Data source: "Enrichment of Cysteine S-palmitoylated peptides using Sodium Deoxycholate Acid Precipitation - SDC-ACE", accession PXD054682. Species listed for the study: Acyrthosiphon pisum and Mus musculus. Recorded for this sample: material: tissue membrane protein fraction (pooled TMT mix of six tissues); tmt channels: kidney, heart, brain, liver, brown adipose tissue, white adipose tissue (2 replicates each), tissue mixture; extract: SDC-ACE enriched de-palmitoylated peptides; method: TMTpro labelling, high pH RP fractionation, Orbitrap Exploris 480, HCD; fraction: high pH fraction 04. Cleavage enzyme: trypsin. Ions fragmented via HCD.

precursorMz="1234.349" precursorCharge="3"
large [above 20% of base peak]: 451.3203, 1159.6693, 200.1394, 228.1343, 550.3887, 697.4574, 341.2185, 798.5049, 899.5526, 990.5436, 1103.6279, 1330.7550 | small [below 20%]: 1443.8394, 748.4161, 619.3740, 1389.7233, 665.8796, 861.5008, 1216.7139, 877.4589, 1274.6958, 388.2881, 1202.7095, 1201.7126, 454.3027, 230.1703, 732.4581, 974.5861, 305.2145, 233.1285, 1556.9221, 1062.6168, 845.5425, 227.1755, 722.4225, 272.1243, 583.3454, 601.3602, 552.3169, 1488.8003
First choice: NIILEEGK[TMTpro]EILVGDVGQTVDDPYTTFVK[TMTpro]
Chance of being right: 99%
Modifications: a TMTpro tag on K8 and a TMTpro tag on K28; Chemical formula: C155[13C]14H272N34[15N]4O53; Bond coverage: 18 of 27; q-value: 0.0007; Source protein: Cofilin-1 (Cfl1, P18760); Protein's organism: Mus musculus
Ions assigned:
mz,ion
451.3203,y1
550.3887,y2
697.4574,y3
798.5049,y4
899.5526,y5
1062.6168,y6
1159.6693,y7
1274.6958,y8
1389.7233,y9
1488.8003,y10
228.1343,b2
341.2185,b3
454.3027,b4
583.3454,b5
1201.7126,b8
601.3602,b8(2+)
1330.7550,b9
665.8796,b9(2+)
1443.8394,b10
722.4225,b10(2+)
1556.9221,b11
200.1394,a2
227.1755,internal-II
272.1243,internal-VGD
619.3740,internal-EGK[TMTpro]
732.4581,internal-GK[TMTpro]EI
748.4161,internal-EEGK[TMTpro]
305.2145,intact tag
1202.7095,b8 isotope